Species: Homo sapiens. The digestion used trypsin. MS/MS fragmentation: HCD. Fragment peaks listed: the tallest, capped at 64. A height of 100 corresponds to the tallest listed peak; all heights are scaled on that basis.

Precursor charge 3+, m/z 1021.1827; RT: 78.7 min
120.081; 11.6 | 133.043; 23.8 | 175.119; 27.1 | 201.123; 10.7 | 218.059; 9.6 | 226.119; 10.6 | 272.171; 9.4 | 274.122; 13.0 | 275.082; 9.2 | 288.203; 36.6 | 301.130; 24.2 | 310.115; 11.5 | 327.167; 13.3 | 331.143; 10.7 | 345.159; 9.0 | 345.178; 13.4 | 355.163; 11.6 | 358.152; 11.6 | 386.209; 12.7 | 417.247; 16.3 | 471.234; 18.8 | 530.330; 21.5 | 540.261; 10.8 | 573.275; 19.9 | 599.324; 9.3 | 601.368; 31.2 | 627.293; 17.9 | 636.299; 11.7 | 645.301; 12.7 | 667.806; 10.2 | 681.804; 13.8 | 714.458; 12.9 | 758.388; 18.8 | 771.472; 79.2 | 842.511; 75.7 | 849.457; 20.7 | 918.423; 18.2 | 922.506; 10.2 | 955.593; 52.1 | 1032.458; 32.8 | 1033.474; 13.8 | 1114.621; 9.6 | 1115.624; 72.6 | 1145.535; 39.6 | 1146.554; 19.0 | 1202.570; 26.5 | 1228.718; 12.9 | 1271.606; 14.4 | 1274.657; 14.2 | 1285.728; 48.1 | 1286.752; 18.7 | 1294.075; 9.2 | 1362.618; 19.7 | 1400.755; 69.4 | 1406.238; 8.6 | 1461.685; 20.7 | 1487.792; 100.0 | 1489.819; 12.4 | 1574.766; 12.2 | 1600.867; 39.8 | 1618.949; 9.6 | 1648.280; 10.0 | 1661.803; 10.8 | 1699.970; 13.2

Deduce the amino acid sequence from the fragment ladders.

Charge 3+ and m/z 1021.1827 put the neutral mass of the precursor at 3060.526 Da.

y series, read from the C-terminus, beginning at water plus a proton (19.018):
y1 175.119: +156.101 = R
y2 288.203: +113.084 = L/I
y3 417.247: +129.044 = E
y4 530.330: +113.083 = L/I
y5 601.368: +71.038 = A
y6 714.458: +113.090 = L/I
y7 771.472: +57.014 = G
y8 842.511: +71.039 = A
y9 955.593: +113.082 = L/I
y10 1115.624: +160.031 = C(+57.02)
y11 1228.718: +113.094 = L/I
y12 1285.728: +57.010 = G
y13 1400.755: +115.027 = possibly D
y14 1487.792: +87.037 = S
y15 1600.867: +113.075 = L/I
Last y -> MH+ (whole peptide): 1460.67 = a gap, not read here

b-ion series, N-terminus onward, starting at 1.007 (a proton):
b2 301.130: +300.123 = a gap that fits H + Y, or N + W (order open)
b3 358.152: +57.022 = G
b4 471.234: +113.082 = L/I
b6 645.301: +174.067 = possibly S + S
b7 758.388: +113.087 = L/I
b8 918.423: +160.035 = C(+57.02)
b9 1032.458: +114.035 = N
b10 1145.535: +113.077 = L/I
b11 1202.570: +57.035 = G
b12 1362.618: +160.048 = C(+57.02)
b13 1461.685: +99.067 = V
b14 1574.766: +113.081 = L/I
b15 1661.803: +87.037 = S

What the steps support is <300.123>GL<174.067>LC(cam)NLGC(cam)VLS<115.027>GLC(cam)LAGLALELR; they leave the rest open. Each L may be isoleucine.

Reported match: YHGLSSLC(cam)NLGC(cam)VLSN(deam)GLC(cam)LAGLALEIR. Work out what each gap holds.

Gap 300.123 -> YH (300.122)
Gap 174.067 -> SS (174.064)
Gap 115.027 -> N(deam) (115.027)
Its calculated mass is 3060.519 Da, and the precursor gives 3060.526.

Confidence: secure
Fragment assignments: immonium C(cam) 133.04, y_1 175.12, internal-LS 201.12, internal-GC(cam) 218.06, internal-LC(cam) 274.12, internal-C(cam)N 275.08, y_2 288.20, b_2 301.13, internal-LGC(cam) 331.14, internal-C(cam)LA 345.16, internal-GLSS 345.18, b_3 358.15, y_3 417.25, b_4 471.23, y_4 530.33, b_5-18 540.26, b_10^2 573.28, y_5 601.37, b_6-18 627.29, b_6 645.30, b_12^2 681.80, y_6 714.46, b_7 758.39, y_7 771.47, y_8 842.51, b_8 918.42, y_9 955.59, b_9 1032.46, y_10 1115.62, b_10 1145.54, b_11 1202.57, y_11 1228.72, y_12 1285.73, b_12 1362.62, y_13 1400.76, b_13 1461.69, y_14 1487.79, b_14 1574.77, y_15 1600.87, b_15 1661.80, y_16 1699.97